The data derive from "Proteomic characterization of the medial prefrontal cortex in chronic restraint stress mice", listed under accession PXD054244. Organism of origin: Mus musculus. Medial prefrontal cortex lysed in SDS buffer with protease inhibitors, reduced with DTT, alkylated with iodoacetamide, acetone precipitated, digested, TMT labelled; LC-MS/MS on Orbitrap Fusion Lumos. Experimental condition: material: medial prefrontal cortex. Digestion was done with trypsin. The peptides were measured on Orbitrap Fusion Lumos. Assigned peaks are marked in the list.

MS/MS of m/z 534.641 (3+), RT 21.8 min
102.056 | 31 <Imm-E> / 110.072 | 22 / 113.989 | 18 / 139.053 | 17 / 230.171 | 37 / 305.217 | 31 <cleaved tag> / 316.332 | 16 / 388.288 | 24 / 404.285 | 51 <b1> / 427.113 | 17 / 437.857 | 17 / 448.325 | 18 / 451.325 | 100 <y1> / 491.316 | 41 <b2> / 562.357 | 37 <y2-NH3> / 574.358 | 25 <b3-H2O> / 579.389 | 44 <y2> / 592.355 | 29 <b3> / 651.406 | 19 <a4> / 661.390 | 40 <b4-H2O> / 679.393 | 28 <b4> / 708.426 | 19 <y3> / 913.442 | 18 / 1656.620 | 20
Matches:
  (tmtpro)-VSTSSQEQK(tmtpro) 99%
Modifications: a TMTpro tag on the N-terminus and a TMTpro tag on K9 | Chemical formula: C55[13C]14H118N14[15N]4O24 | Theoretical neutral mass: 1600.8917 Da | Share of listed intensity explained: 69% | Backbone bonds with an ion: 7 of 8 | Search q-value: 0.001 | From protein: Zinc finger CCCH domain-containing protein 14 (Zc3h14, Q8BJ05) | Species: Mus musculus